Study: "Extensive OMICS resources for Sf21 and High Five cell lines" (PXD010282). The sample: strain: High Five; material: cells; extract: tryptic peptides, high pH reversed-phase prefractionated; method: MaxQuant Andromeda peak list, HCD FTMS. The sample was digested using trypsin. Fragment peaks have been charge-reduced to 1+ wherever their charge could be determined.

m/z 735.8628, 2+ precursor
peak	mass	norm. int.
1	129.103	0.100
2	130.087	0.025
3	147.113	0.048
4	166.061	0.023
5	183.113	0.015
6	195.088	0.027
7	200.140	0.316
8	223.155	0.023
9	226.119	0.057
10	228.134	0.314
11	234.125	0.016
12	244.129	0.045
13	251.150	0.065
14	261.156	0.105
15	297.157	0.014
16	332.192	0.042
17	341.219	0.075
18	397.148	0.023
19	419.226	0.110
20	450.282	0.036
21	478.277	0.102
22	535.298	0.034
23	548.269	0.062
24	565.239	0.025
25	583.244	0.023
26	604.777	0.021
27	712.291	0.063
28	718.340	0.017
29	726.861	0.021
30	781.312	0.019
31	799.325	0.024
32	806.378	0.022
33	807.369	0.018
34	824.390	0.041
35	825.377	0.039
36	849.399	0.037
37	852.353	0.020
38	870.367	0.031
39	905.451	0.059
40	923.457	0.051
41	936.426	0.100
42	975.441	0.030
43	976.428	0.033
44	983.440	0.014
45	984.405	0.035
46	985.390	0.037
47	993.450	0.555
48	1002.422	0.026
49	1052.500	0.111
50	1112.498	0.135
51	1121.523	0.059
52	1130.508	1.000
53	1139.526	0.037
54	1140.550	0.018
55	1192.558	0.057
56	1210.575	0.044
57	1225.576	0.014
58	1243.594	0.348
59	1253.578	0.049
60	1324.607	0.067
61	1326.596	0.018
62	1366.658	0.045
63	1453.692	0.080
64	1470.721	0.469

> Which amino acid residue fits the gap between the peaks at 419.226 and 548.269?
Gap: 129.043 | Match: glutamate (E) | Residue mass: 129.043

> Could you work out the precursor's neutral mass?
1469.711 Da, where the mass equals 2 times (m/z − 1.00728).

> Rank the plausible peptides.
#1 NIIHGSDSVESANK | near certain, 99%

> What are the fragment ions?
147.11 (y1), 261.16 (y2), 332.19 (y3), 419.23 (y4), 548.27 (y5), 849.40 (y8), 936.43 (y9), 993.45 (y10), 1130.51 (y11), 1243.59 (y12), 228.13 (b2), 341.22 (b3), 478.28 (b4), 535.30 (b5), 824.39 (b8), 923.46 (b9), 1052.50 (b10), 1139.53 (b11), 1210.58 (b12), 1324.61 (b13), 129.10 (y1-18), 130.09 (y1-17), 244.13 (y2-17), 975.44 (y10-18), 976.43 (y10-17), 1112.50 (y11-18), 1225.58 (y12-18), 806.38 (b8-18), 807.37 (b8-17), 905.45 (b9-18), 1121.52 (b11-18), 1192.56 (b12-18), 200.14 (a2), 450.28 (a4), 726.86 (p-18^2), 1470.72 (p), 195.09 (int. HG), 223.16 (int. IH-28), 251.15 (int. IH), 397.15 (int. HGSD)

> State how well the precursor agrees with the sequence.
Compared with the calculated m/z (735.8628), the error amounts to 0.0 ppm.